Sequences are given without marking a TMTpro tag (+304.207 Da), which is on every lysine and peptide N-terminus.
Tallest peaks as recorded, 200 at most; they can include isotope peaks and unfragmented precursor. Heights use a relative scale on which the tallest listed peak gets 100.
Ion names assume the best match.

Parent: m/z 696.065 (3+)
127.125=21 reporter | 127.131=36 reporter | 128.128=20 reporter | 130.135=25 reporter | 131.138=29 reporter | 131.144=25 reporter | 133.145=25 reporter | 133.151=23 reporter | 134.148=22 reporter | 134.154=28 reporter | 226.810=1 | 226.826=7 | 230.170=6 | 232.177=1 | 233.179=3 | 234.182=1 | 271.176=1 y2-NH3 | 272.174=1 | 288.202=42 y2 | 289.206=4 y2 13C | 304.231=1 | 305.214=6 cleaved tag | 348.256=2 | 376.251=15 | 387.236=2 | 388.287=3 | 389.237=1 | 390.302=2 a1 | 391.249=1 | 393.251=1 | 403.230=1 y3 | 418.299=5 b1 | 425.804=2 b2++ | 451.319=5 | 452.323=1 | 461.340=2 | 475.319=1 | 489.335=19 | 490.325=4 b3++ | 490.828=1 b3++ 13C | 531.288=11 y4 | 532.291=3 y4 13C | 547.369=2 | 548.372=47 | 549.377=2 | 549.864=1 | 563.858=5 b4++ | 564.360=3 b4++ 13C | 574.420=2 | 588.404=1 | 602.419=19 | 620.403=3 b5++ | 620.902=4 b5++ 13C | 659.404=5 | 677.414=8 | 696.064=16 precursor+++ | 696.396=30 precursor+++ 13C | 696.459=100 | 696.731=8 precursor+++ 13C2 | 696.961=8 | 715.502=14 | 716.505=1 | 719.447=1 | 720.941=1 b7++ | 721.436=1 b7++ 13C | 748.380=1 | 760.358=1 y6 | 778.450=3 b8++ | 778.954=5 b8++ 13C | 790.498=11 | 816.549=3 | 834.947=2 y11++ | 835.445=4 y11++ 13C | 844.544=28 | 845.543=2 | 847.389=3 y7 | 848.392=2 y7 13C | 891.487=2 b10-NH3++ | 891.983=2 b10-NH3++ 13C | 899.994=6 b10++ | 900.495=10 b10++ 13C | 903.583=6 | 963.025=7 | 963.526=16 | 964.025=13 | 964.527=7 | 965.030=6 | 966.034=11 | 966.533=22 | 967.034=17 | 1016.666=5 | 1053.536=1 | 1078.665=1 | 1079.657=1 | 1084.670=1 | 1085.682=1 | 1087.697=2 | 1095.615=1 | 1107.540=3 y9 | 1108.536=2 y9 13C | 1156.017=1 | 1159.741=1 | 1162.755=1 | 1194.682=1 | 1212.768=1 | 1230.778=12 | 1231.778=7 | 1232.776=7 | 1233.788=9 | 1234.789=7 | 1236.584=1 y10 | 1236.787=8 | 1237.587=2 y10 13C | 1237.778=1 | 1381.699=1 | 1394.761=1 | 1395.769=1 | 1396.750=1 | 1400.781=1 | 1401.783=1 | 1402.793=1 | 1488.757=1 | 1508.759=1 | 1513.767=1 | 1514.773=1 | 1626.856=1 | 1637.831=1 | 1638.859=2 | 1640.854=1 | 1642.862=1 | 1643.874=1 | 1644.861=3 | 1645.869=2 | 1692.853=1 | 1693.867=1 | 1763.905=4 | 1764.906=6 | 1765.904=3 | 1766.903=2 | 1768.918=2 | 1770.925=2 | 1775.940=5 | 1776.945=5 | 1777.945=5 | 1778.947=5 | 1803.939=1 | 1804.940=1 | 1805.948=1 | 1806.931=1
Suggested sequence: IKEFLSNDQDIR
Estimated confidence: high
Modifications: only the fixed ones; Elemental formula: C80[13C]14H154N20[15N]4O28; Share of listed intensity explained: 45%; Backbone bonds with an ion: 10 of 11; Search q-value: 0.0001; Measured neutral mass: 2085.173 Da
Further peaks fit a co-eluting peptide: ALILEPK (2+), giving 451.319 y1, 489.335 b2, 548.372 y2, 602.419 b3, 677.414 y3, 715.502 b4, 790.498 y4, 844.544 b5, 903.583 y5, 1016.666 y6

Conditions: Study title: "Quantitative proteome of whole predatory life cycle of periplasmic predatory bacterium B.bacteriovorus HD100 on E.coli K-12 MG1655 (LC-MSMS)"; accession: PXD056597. The sample originates from Bdellovibrio bacteriovorus HD100. The sample: strain: HD100 and K-12 MG1655; material: cell pellet; genotype: wild type; medium: Ca/HEPES buffer. Digested with trypsin. Tandem mass spectra were obtained on Orbitrap Fusion Lumos.